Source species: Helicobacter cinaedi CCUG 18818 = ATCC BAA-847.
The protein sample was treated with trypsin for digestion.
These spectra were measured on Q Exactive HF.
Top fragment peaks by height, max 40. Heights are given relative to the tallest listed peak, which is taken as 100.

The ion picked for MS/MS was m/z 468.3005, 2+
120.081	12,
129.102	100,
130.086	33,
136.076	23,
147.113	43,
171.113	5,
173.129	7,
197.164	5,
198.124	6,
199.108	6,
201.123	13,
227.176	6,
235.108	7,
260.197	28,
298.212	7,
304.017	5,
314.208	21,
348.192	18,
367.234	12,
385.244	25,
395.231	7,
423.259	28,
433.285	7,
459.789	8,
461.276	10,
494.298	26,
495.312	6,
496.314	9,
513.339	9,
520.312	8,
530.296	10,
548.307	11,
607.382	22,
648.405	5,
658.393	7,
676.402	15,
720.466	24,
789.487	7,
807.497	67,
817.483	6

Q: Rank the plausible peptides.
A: KSLLAYLK
Certainty: firm, 99%

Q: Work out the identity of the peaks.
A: y1-H2O at 129.102, y1-NH3 at 130.086, Y immonium at 136.076, y1 at 147.113, internal SL-CO at 173.129, b2-H2O at 198.124, b2-NH3 at 199.108, internal SL at 201.123, internal LL at 227.176, internal AY at 235.108, y2 at 260.197, internal LLA at 298.212, internal SLL at 314.208, internal LAY at 348.192, internal SLLA at 385.244, y3 at 423.259, prec-NH3^2 at 459.789, internal LLAY at 461.276, y4 at 494.298, b5-NH3 at 496.314, b5 at 513.339, y5 at 607.382, a6 at 648.405, b6-H2O at 658.393, b6 at 676.402, y6 at 720.466, b7 at 789.487, y7 at 807.497

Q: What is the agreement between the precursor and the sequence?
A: m/z (calc) = 468.2999; error = +1.4 ppm.

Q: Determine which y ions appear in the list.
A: y1, y2, y3, y4, y5, y6 and y7.

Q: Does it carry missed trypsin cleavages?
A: Number missed: 1, directly after K1.

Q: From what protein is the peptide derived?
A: Small ribosomal subunit protein uS15 (rpsO, A0AAI8MLC5), residues 64 to 71.